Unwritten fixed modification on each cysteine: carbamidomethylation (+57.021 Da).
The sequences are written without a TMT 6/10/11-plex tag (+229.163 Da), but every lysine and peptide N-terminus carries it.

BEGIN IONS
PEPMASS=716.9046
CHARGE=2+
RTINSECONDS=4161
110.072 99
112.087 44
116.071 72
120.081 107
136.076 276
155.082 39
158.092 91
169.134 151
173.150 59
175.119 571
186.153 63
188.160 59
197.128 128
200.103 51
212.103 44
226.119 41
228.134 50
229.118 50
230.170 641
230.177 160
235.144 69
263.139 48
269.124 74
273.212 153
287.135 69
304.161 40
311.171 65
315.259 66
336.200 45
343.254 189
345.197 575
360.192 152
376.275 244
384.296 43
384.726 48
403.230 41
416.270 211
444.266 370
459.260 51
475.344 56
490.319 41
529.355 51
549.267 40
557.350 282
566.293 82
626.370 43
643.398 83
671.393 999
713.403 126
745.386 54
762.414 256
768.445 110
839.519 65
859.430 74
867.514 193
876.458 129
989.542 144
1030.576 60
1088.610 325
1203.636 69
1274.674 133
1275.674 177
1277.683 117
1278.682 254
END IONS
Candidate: DVLNPVYVER
Match probability: 0.99
Competing matches: nothing close
Chemical formula: C62[13C]4H106N15[15N]O19
Mass error: +1.5 ppm
Share of listed intensity explained: 72%
Source protein: Nondiscriminating glutamyl-tRNA synthetase EARS2, mitochondrial (EARS2, Q5JPH6)
Protein positions: 392-401
Taxon: Homo sapiens
Stretches of unproven order: none
Ion assignments:
mz,ion
175.12,y1
304.16,y2
403.23,y3
566.29,y4
762.41,y6
876.46,y7
989.54,y8
1088.61,y9
345.20,b1
444.27,b2
557.35,b3
671.39,b4
768.45,b5
867.51,b6
1030.58,b7
158.09,y1-NH3
287.14,y2-NH3
549.27,y4-NH3
745.39,y6-NH3
859.43,y7-NH3
416.27,a2
529.36,a3
643.40,a4
839.52,a6
169.13,int(PV-CO)
197.13,int(PV)
212.10,int(NP)
228.13,int(LN)
229.12,int(VE)
235.14,int(VY-CO)
263.14,int(VY)
311.17,int(NPV)
360.19,int(PVY)
459.26,int(PVYV)
112.09,imm R-NH3
136.08,imm Y
230.17,cleaved tag

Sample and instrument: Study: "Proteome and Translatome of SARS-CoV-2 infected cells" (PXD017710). The sample was prepared from Homo sapiens. Digestion enzyme: trypsin. These are HCD spectra acquired on Q Exactive HF.